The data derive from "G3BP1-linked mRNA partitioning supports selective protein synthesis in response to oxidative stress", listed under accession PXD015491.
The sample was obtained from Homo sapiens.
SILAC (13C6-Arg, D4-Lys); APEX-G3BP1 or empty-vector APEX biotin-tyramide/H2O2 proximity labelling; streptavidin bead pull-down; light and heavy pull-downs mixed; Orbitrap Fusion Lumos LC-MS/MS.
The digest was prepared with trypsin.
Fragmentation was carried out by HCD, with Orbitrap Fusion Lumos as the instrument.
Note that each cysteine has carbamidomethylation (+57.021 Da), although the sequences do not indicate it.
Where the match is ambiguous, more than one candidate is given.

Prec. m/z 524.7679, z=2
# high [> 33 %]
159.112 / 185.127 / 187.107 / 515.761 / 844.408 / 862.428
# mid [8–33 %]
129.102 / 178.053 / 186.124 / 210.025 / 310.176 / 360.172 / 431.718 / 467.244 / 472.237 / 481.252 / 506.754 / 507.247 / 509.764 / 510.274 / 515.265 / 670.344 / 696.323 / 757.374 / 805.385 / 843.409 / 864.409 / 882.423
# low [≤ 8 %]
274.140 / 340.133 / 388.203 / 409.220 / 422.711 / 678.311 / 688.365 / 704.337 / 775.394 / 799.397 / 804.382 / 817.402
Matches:
#1 SVSSSSYR[Label:13C(6)15N(4)]R[Label:13C(6)15N(4)] (confidence 99%)
Molecular formula: C29[13C]12H69N7[15N]8O16 | Calculated monoisotopic mass: 1047.5212 Da | Matched intensity: 47% | Cleavages seen: 5 of 8 | Protein match: Vimentin (VIM, P08670) | Location: 5-13 | Species: Homo sapiens | Stretches of unproven order: S5-R8
Annotation:
mz,ion
159.112,a2
185.127,y1
187.107,b2
274.140,b3
388.203,y6++
422.711,y7-H2O++
431.718,y7++
481.252,y8++
515.761,p-H2O++
688.365,y5
775.394,y6
862.428,y7
864.409,b8